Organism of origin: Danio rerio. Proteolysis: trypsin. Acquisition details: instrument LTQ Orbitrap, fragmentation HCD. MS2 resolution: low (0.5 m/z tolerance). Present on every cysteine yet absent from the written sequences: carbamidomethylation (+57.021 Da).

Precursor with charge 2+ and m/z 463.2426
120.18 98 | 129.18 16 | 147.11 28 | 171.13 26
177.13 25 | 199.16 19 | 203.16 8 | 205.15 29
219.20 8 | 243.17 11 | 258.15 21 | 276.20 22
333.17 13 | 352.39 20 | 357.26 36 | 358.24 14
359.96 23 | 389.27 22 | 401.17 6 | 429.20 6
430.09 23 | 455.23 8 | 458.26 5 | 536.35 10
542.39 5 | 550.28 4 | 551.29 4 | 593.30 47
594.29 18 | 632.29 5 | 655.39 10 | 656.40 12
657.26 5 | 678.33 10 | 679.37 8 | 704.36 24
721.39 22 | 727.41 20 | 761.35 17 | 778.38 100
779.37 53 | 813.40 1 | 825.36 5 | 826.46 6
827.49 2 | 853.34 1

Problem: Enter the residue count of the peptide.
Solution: Number of residues: 8.

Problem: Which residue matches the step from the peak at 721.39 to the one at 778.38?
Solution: The gap is 56.99, which matches glycine (G), residue mass 57.02.

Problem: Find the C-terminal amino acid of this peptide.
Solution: That is lysine (K).

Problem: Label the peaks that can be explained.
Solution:
* 147.11 = y1
* 276.20 = y2
* 389.27 = y3
* 536.35 = y4
* 593.30 = y5
* 721.39 = y6
* 778.38 = y7
* 205.15 = b2
* 333.17 = b3
* 129.18 = y1-18
* 258.15 = y2-18
* 704.36 = y6-17
* 632.29 = b6-18
* 177.13 = a2
* 761.35 = b7-18 or y7-17
* 594.29 = y5 13C

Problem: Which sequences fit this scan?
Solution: {"FGQGFLEK": "confident, 99%"}

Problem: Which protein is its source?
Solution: Uncharacterized protein wu:fc22b06 (wu:fc22b06, A0AC58IHX6), residues 569 to 576.

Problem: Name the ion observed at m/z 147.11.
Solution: The signal at m/z 147.11 is annotated y1: the last residue (K), charge 1+.